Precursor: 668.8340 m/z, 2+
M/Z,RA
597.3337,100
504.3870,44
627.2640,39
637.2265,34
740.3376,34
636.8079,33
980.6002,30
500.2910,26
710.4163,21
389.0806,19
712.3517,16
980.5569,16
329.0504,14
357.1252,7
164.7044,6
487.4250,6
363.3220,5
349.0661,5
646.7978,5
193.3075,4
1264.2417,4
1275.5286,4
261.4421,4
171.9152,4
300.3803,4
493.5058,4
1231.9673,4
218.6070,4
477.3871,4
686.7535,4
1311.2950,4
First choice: IY[+79.9663]VGNLPPDIR
Confidence: 0.90
Modifications: phosphorylation on Y2
Calculated mass: 1335.6588 Da
Precursor error: -4.0 ppm
Explained intensity: 48%
Cleavages seen: 4 of 10
Measured neutral mass: 1335.653 Da
Residues whose order the peaks leave open: I1-Y2, V3-N5, P8-R11
Interpreted peaks: 500.2910 y4, 597.3337 y5 +P, 710.4163 y6 +L, 980.5569 y9 +VGN, 357.1252 b2 +IY[+79.9663], 627.2640 b5 +VGN, 740.3376 b6 +L

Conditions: The analysed material came from Homo sapiens. Conditions of this sample: strain: HEK293T; material: cell lysate; extract: TiO2 phosphopeptide enrichment. Proteins were cut into peptides with trypsin.